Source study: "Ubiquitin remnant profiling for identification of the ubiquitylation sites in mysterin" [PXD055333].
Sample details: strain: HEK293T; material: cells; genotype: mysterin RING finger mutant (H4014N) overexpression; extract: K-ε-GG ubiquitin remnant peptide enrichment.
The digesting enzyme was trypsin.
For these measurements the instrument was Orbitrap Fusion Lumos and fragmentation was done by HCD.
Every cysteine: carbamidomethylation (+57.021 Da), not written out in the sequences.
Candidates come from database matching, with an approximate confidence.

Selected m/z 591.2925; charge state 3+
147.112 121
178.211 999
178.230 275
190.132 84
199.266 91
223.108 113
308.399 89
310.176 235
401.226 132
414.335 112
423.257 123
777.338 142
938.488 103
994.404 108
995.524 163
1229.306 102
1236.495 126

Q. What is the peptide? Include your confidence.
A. RPFCSEGCK(+114.04)LLYK
Confidence: almost certain, 99%

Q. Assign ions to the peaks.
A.
147.112  y1
310.176  y2
423.257  y3
995.524  y7
401.226  b3
777.338  b6
994.404  b8